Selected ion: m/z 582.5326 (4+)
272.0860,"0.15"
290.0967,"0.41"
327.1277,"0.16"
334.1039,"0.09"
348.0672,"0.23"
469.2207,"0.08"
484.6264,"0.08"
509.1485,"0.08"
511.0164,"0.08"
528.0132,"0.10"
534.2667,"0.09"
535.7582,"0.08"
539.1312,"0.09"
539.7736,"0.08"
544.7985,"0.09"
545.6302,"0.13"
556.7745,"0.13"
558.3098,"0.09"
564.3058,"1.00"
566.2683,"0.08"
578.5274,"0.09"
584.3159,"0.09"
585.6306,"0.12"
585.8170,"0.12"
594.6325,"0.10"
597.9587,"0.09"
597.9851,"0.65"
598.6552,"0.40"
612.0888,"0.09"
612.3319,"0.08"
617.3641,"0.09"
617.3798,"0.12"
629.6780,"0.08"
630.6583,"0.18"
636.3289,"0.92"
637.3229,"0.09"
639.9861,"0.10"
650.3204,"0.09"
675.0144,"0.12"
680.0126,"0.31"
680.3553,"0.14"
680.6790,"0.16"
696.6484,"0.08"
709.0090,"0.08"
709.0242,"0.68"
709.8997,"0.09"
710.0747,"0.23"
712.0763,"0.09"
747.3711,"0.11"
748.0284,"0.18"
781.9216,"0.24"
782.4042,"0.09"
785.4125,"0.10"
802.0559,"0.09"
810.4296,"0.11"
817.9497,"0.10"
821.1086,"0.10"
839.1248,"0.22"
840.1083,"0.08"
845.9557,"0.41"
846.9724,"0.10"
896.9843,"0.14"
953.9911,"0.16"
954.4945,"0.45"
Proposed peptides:
1. SDSMDTGAGSIREAGGAFGKREK | 90%
Precursor error: +1.8 ppm | Explained intensity: 46% | Cleavages seen: 9 of 22 | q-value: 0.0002 | From protein: ATPase inhibitor, mitochondrial (Atp5if1, O35143) | Species: Mus musculus | Observed mass: 2326.101 Da | Stretches of unproven order: G7-A8, G9-S10, I11-F18, G19-K23
Peak assignments:
  564.3058 y17+++
  636.3289 y19+++
  709.0242 y21+++
  597.9851 y18+++
  290.0967 b3
  845.9557 y17++
  680.0126 y20+++
  781.9216 y15++
  953.9911 y19++
  272.0860 b3-H2O
  617.3798 y5
  747.3711 y22+++
  709.8997 y13++

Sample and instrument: This sample is of Mus musculus origin. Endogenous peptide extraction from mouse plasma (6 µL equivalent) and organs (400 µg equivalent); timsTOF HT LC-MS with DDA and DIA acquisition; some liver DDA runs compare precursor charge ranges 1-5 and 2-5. Sample details: material: kidney; extract: endogenous peptide extract. The peptides were analyzed without enzymatic digestion. The experiment used timsTOF HT as its mass spectrometer.